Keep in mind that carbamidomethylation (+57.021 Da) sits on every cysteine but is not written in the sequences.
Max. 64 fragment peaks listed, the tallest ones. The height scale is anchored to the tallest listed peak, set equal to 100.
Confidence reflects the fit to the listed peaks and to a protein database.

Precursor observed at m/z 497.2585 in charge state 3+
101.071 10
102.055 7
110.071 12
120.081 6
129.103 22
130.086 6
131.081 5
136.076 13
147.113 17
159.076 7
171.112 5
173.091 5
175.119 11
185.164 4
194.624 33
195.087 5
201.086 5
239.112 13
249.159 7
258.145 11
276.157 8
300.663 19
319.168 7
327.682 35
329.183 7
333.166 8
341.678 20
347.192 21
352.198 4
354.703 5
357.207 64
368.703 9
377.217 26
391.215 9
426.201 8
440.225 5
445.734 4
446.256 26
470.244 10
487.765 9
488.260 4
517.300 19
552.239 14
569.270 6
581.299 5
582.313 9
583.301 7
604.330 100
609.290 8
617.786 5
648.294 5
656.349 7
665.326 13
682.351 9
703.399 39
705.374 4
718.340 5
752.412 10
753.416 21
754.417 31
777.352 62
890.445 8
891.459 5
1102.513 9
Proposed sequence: VRENYDLPDGRR (90%)
Modified residues: none
Theoretical neutral mass: 1488.7433 Da
Precursor error: +6.9 ppm
Backbone bonds with an ion: 5 of 11
Residues the ladder does not order: V1-R2, E3-D6, P8-D9, G10-R11
Assignments: 102.055 -> Imm-E; 120.081 -> b2-NH3(2+); 136.076 -> Imm-Y; 175.119 -> y1; 194.624 -> y3(2+); 300.663 -> y5(2+); 357.207 -> y6(2+); 582.313 -> y5-H2O; 583.301 -> y5-NH3; 617.786 -> y10(2+); 777.352 -> b6; 890.445 -> b7; 1102.513 -> b9

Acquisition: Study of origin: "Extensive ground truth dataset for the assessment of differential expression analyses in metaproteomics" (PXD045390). Proteins were proteolysed with trypsin. Run on Orbitrap Exploris 480, fragmented with HCD.